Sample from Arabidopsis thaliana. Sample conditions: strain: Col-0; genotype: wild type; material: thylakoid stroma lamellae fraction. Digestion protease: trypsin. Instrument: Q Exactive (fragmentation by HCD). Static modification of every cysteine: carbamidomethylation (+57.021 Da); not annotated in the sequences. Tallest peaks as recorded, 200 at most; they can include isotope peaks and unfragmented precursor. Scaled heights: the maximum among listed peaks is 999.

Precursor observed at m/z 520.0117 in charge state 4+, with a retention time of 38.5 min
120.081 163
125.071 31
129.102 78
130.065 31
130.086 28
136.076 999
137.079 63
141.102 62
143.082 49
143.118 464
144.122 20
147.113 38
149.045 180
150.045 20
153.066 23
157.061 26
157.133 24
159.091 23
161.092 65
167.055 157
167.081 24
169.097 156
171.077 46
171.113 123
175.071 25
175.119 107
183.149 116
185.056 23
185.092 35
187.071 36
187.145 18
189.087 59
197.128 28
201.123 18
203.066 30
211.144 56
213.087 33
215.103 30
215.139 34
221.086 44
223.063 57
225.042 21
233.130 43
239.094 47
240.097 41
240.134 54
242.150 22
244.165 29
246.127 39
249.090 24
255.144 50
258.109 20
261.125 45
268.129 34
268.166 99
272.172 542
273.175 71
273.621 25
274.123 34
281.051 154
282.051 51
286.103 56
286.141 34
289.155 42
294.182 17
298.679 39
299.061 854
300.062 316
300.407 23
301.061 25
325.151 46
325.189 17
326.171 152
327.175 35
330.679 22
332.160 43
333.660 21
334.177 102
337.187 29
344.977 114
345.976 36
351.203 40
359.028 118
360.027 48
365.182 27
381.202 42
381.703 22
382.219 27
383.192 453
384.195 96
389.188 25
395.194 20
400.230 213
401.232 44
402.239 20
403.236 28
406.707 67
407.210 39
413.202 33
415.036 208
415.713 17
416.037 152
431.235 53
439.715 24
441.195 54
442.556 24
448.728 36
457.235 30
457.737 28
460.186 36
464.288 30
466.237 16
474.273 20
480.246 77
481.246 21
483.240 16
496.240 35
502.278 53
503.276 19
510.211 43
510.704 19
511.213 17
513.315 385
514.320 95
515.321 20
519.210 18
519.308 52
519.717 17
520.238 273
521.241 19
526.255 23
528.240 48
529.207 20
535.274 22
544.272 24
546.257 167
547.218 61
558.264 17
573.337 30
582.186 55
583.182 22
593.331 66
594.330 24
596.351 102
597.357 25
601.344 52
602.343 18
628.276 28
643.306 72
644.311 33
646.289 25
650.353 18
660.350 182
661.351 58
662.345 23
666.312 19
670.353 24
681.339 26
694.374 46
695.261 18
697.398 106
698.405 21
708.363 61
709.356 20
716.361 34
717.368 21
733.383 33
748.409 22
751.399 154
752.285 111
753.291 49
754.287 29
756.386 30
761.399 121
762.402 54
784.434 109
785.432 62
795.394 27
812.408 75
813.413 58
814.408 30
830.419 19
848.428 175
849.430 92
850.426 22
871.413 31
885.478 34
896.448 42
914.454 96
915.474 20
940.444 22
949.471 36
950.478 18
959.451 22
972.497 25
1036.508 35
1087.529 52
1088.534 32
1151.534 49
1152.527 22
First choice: GIYPAVDPLDSTSTM[Oxidation]LQPR (confident, 99%)
Modified residues: oxidation on M15 | Calculated monoisotopic mass: 2076.0198 Da | Precursor mass error: -1.0 ppm | Share of listed intensity explained: 44% | Cleavages seen: 13 of 18 | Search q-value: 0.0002 | Protein: ATP synthase subunit beta, chloroplastic (atpB, P19366) | Taxon: Arabidopsis thaliana | Residues whose order the peaks leave open: G1-I2, P4-D7, P8-L9
Fragment assignments:
175.119  y1
272.172  y2
400.230  y3
513.315  y4
660.350  y5
330.679  y5²⁺
761.399  y6
381.202  y6²⁺
848.428  y7
949.471  y8
1036.508  y9
1151.534  y10
681.339  y12²⁺
171.113  b2
334.177  b3
716.361  b7
255.144  y2-NH3
382.219  y3-H2O
596.351  y5-CH4SO
298.679  y5-CH4SO²⁺
697.398  y6-CH4SO
784.434  y7-CH4SO
830.419  y7-H2O
415.713  y7-H2O²⁺
885.478  y8-CH4SO
466.237  y8-H2O²⁺
143.118  a2
268.166  int. PAV
286.141  int. AVD
326.171  int. DPL
332.160  int. YPA
383.192  int. PAVD
389.188  int. M[Oxidation]LQ
413.202  int. PLDS
441.195  int. DPLD
480.246  int. PAVDP
593.331  int. PAVDPL
136.076  Y immonium
137.079  Y immonium isotope
144.122  a2 isotope
273.175  y2 isotope
327.175  int. DPL isotope
381.703  y6²⁺ isotope
384.195  int. PAVD isotope
401.232  y3 isotope
402.239  y3 2nd isotope
481.246  int. PAVDP isotope
514.320  y4 isotope
515.321  y4 2nd isotope
594.330  int. PAVDPL isotope
597.357  y5-CH4SO isotope
661.351  y5 isotope
698.405  y6-CH4SO isotope
717.368  b7 isotope
762.402  y6 isotope
785.432  y7-CH4SO isotope
849.430  y7 isotope
850.426  y7 2nd isotope
950.478  y8 isotope